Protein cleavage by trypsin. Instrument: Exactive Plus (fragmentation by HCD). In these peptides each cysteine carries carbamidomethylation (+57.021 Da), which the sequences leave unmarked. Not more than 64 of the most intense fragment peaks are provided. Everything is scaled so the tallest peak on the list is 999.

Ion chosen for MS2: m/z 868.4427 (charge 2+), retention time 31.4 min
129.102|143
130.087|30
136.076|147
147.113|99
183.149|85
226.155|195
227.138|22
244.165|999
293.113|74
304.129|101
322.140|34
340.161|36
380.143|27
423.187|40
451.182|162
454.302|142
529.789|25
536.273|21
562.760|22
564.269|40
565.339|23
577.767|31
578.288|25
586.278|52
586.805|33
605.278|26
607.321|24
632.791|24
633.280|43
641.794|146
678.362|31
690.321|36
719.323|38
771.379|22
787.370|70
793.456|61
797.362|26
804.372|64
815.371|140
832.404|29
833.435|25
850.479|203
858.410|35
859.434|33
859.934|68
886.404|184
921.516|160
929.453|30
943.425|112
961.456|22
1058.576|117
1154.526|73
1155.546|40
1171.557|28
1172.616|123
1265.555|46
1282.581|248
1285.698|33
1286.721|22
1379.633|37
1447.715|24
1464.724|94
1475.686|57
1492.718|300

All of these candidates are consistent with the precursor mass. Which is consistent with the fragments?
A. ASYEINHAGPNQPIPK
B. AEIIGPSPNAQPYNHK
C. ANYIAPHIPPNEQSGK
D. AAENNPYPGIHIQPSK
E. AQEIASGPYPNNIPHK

The answer is A, ASYEINHAGPNQPIPK. Ion matches (b and y): 23 for A, 3 for B, 1 for C, 1 for D and 1 for E.

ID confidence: 99%
Assignments:
- 244.165: y(2)
- 1492.718: b(14)
- 1282.581: b(12)
- 850.479: y(8)
- 226.155: y(2)-H2O
- 886.404: b(8)
- 451.182: b(4)
- 921.516: y(9)
- 136.076: imm. Y
- 641.794: b(12)++
- 129.102: y(1)-H2O
- 454.302: y(4)
- 815.371: b(7)
- 1172.616: y(11)
- 1058.576: y(10)
- 943.425: b(9)
- 304.129: b(3)-H2O
- 147.113: y(1)
- 1464.724: a(14)
- 293.113: int YE
- 1154.526: b(11)
- 787.370: a(7)
- 859.934: precursor-NH3++
- 793.456: y(7)
- 1475.686: b(14)-NH3
- 1265.555: b(12)-NH3
- 633.280: b(12)-NH3++
- 564.269: b(5)
- 423.187: a(4)
- 1379.633: b(13)
- 340.161: int PNQ
- 690.321: b(13)++
- 858.410: a(8)
- 322.140: b(3)
- 1285.698: y(12)
- 859.434: precursor-H2O++
- 577.767: b(11)++
- 130.087: y(1)-NH3
- 380.143: int SYE
- 797.362: b(7)-H2O
- 529.789: y(10)++
- 632.791: b(12)-H2O++
- 565.339: y(5)-NH3
- 227.138: y(2)-NH3
- 536.273: a(5)